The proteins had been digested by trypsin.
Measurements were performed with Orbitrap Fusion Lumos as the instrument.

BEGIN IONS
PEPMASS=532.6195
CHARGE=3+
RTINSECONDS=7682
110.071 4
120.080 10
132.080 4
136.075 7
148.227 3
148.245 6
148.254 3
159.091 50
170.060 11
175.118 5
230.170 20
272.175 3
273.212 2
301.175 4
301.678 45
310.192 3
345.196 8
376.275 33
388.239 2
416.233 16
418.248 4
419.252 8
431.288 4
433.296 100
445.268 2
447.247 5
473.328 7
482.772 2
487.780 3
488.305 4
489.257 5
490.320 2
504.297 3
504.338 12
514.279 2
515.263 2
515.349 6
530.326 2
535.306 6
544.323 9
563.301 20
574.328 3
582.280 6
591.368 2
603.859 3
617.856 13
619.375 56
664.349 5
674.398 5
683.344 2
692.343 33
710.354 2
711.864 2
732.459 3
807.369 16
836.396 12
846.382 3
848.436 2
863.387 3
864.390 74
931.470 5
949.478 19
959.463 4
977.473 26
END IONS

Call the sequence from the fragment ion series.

The precursor is at m/z 532.6195, its charge is 3+, and its neutral mass is 1594.837 Da.

Series: y; read from: C-terminus; start: water plus a proton (19.018):
y1 376.275: +357.257 = K(+229.16)
y2 433.296: +57.021 = G
y3 619.375: +186.079 = W
y4 732.459: +113.084 = L/I
Subtract the last y ion from the whole peptide (MH+): 863.38 = an unresolved gap

b series read N-terminus first; origin at a proton (1.007):
b1 345.196: +344.189 = D with the terminal +229.16
b2 416.233: +71.037 = A
b3 563.301: +147.068 = F
b4 692.343: +129.042 = E
b5 807.369: +115.026 = maybe D
b6 864.390: +57.021 = G
b7 977.473: +113.083 = L/I
From the last b ion to the whole peptide (MH+, less water): 600.36 = an unresolved gap

Sequence with mass gaps: [+229.1629]-DAFE{115.026}GLWGK[+229.1629]. L is written for L/I.

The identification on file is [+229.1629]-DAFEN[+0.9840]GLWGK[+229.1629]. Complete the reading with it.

- N[+0.9840]: calculated 115.027, observed 115.026
Whole peptide: calculated 1594.840 Da, measured 1594.837.

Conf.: 99%
Assigned peaks: 120.08 (imm. F), 159.09 (imm. W), 230.17 (tag ion), 301.68 (y3-NH3^2), 310.19 (y3^2), 345.20 (b1), 376.28 (y1), 388.24 (a2), 416.23 (b2), 433.30 (y2), 535.31 (a3), 563.30 (b3), 619.38 (y3), 664.35 (a4), 692.34 (b4), 732.46 (y4), 807.37 (b5), 836.40 (a6), 846.38 (b6-H2O), 864.39 (b6), 949.48 (a7), 959.46 (b7-H2O), 977.47 (b7)